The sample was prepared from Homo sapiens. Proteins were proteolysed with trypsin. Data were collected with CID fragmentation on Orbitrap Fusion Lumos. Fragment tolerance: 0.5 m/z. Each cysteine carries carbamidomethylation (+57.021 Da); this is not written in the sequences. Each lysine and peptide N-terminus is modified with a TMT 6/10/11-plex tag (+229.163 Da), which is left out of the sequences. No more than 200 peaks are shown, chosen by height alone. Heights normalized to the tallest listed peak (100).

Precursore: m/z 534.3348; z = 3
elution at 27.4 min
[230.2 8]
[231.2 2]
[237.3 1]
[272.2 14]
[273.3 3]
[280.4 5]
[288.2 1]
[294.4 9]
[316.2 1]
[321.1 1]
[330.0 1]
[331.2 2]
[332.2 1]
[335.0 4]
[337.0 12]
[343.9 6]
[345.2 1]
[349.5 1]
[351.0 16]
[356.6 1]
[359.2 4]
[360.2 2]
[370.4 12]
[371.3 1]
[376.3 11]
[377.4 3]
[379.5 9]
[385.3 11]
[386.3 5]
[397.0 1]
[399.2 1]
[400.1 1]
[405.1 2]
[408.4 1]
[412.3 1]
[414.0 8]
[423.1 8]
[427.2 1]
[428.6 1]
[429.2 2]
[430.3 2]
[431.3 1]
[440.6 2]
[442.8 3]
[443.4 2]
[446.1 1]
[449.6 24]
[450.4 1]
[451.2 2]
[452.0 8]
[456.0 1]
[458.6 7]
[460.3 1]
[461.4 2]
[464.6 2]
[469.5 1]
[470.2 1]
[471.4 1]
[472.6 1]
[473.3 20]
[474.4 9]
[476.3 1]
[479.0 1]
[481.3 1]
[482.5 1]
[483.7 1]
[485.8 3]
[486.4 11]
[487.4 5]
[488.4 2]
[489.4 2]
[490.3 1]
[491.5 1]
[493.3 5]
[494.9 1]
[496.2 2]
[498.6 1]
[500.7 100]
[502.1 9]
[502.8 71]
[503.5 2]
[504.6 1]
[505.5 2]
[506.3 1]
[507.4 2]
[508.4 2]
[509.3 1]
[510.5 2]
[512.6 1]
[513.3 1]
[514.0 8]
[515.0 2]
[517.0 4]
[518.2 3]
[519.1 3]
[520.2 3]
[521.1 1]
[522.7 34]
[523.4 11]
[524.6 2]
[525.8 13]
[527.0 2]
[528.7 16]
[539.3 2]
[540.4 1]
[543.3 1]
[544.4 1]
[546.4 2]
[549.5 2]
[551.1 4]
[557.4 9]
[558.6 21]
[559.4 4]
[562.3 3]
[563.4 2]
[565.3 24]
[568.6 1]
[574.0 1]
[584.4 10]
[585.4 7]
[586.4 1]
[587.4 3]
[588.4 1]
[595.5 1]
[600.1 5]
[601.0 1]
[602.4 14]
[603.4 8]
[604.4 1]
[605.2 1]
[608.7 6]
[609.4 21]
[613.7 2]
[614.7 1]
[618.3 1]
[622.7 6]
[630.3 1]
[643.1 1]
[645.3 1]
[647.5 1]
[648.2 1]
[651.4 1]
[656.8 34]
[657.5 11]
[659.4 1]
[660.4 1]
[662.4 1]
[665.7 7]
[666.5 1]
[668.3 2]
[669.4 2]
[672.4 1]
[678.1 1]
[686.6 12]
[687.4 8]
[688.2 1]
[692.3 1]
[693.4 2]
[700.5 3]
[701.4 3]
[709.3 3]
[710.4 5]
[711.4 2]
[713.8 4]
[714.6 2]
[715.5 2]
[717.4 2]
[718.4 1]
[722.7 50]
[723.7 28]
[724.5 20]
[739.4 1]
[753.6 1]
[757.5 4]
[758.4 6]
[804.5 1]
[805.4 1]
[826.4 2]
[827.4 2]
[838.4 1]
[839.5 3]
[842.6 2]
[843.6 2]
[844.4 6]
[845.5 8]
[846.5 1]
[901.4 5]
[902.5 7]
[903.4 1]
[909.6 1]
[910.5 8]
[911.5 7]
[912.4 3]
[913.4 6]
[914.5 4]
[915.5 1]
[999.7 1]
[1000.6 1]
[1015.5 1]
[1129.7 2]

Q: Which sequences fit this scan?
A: KLPSDEPK
Estimated probability: 95%

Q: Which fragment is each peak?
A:
| m/z | ion |
|---|---|
| 500.7 | b5 2+ |
| 565.3 | b6 2+ |
| 473.3 | y2 |
| 528.7 | parent-H2O 3+ |
| 351.0 | b2 2+ |
| 602.4 | y3 |
| 376.3 | y1 |
| 584.4 | y3-H2O |
| 294.4 | b1 2+ |
| 901.4 | y6 |
| 377.4 | y1 13C |
| 700.5 | b2 |
| 587.4 | b1 |
| 717.4 | y4 |
| 588.4 | b1 13C |

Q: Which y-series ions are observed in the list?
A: y1, y2, y3, y4 and y6.

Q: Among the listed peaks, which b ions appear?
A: b1, b2, b5 and b6.

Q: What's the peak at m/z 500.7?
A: The ion b5 2+ accounts for m/z 500.7: the first 5 residues (KLPSD), charge 2+.